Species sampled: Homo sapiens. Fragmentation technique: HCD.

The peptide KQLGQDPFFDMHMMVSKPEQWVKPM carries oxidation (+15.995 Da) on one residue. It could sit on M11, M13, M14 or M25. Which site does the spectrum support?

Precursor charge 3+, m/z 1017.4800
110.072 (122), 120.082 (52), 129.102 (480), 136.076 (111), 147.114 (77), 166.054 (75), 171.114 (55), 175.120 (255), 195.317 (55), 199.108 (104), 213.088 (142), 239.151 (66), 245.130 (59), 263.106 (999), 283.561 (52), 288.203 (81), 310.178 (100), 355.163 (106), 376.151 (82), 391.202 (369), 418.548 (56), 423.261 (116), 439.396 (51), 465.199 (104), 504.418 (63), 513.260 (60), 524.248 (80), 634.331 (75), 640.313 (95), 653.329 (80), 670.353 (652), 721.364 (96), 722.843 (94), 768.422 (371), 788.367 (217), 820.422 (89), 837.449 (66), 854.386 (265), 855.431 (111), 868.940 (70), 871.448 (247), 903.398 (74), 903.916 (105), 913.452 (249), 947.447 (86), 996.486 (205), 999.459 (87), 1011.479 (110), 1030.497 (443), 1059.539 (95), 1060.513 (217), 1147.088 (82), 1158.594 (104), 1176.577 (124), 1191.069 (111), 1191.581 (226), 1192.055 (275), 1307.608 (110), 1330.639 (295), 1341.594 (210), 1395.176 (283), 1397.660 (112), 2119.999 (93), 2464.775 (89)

It is on M25, making the peptide KQLGQDPFFDMHMMVSKPEQWVKPM[Oxidation]. Fits M25, not M14: y2 at 263.106, y3 at 391.202 and y8 at 1030.497. For y2 at 263.106, y3 at 391.202 and y8 at 1030.497, M25 gives a match and placement on M13 gives none. The fragment evidence, y2 at 263.106, y3 at 391.202 and y8 at 1030.497, agrees with M25 but not with M11.

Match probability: 0.90
Fragment annotation: [(110.072, "immonium H"), (120.082, "immonium F"), (166.054, "y1"), (171.114, "internal-LG"), (199.108, "y2-CH4SO"), (213.088, "internal-DP"), (239.151, "b2-H2O"), (245.130, "internal-PF"), (263.106, "y2"), (355.163, "internal-PEQ"), (391.202, "y3"), (640.313, "internal-PEQWV"), (653.329, "b6-NH3"), (670.353, "b6"), (722.843, "b12++"), (788.367, "b13++"), (903.398, "b15++"), (1011.479, "parent-H2O+++"), (1030.497, "y8"), (1158.594, "y9"), (1176.577, "b10"), (1191.069, "y19++"), (1191.581, "y19++ iso1"), (1307.608, "b11"), (1330.639, "b22++"), (1397.660, "y23++")]